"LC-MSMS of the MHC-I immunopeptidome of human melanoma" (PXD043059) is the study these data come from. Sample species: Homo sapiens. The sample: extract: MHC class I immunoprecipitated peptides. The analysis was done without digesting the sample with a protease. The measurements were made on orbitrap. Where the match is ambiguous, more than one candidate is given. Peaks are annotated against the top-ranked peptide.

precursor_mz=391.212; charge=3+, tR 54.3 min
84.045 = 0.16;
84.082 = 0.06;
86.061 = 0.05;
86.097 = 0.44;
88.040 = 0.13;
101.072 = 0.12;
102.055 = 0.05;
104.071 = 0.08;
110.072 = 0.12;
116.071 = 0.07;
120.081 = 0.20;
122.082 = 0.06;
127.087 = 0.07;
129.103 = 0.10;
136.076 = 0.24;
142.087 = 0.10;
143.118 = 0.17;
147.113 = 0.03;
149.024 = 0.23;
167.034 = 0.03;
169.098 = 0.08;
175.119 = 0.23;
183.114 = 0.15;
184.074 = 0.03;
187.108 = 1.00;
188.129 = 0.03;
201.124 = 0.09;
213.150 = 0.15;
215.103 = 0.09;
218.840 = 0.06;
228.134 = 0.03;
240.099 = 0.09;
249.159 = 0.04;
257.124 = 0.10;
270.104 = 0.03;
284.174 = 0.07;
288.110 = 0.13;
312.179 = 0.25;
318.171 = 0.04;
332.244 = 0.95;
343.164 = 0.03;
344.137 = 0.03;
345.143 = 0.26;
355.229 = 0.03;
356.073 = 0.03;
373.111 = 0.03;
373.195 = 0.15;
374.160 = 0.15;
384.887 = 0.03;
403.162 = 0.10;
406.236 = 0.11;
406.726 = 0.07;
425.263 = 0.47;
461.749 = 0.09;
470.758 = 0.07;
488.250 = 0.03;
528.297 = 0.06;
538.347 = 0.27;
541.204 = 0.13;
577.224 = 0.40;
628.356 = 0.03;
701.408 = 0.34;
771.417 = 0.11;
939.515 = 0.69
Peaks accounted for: 175.119 y1 +R, 312.179 y2 +H, 425.263 y3 +L, 538.347 y4 +I, 701.408 y5 +Y, 215.103 b2 +DV, 343.164 b3 +Q, 406.726 y6-NH3++, 470.758 y7-NH3++, 88.040 a1, 187.108 a2, 84.045 Imm-Q-NH3, 86.097 Imm-L/I, 101.072 Imm-Q, 110.072 Imm-H, 136.076 Imm-Y
Sequence: DVQQYILHR
Confidence in the match: confident
Lower-ranked matches: none found
Modifications: none; Theoretical neutral mass: 1170.6146 Da; Intensity explained: 41%; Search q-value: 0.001; Measured neutral mass: 1170.614 Da; Residues the ladder does not order: D1-V2